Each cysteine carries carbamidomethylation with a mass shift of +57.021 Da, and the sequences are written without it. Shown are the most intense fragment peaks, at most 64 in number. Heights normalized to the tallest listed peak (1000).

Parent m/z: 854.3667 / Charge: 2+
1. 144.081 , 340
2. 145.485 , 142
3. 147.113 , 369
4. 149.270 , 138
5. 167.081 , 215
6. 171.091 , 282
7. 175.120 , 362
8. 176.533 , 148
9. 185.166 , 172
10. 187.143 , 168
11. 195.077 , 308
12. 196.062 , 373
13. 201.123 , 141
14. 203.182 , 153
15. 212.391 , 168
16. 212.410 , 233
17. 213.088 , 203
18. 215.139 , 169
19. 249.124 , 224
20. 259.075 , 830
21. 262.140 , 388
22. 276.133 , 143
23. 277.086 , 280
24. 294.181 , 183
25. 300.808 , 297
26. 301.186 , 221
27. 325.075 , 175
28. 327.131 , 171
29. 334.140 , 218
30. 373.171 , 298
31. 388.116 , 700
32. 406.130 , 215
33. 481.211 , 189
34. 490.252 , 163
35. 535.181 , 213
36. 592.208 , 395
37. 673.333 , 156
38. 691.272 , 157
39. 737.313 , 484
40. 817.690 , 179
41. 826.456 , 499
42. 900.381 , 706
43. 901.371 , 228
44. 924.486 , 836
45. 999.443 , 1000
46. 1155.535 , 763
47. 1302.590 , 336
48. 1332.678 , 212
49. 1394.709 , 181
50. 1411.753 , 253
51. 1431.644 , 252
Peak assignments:
* 147.113 = y1 +K
* 262.140 = y2 +D
* 490.252 = y4 +VE
* 737.313 = y6 +SC
* 900.381 = y7 +Y
* 999.443 = y8 +V
* 1155.535 = y10 +GV
* 1302.590 = y11 +F
* 1431.644 = y12 +E
* 277.086 = b2 +EM(+15.99)
* 406.130 = b3 +E
* 373.171 = y3-H2O
* 213.088 = b2-CH4SO
* 259.075 = b2-H2O
* 388.116 = b3-H2O
* 535.181 = b4-H2O
* 592.208 = b5-H2O
* 691.272 = b6-H2O
* 334.140 = internal EFG
Peptide candidates: {"EM(+15.99)EFGVVYSCVEDK": "almost certain"}
Chemical formula: C73H110N16O27S2
Precursor mass error: +1.2 ppm
Bonds covered: 9 of 13
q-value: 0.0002
From protein: Inositol monophosphatase 1 (Impa1, P97697)
Neutral mass: 1706.719 Da
Order not shown by the fragments: E1-M2, G5-V6, S9-C10, V11-E12

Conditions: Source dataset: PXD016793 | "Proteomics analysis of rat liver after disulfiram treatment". The sample analysed here came from Rattus norvegicus. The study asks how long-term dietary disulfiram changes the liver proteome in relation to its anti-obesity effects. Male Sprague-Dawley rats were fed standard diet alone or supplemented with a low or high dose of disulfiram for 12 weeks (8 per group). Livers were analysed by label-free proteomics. Conditions of this sample: strain: Sprague-Dawley; material: liver; treatment: none (standard diet alone); dose: 0 mg/kg body weight; medium: standard diet; time: 12 weeks. The protease here was trypsin. Measured on Q Exactive (HCD).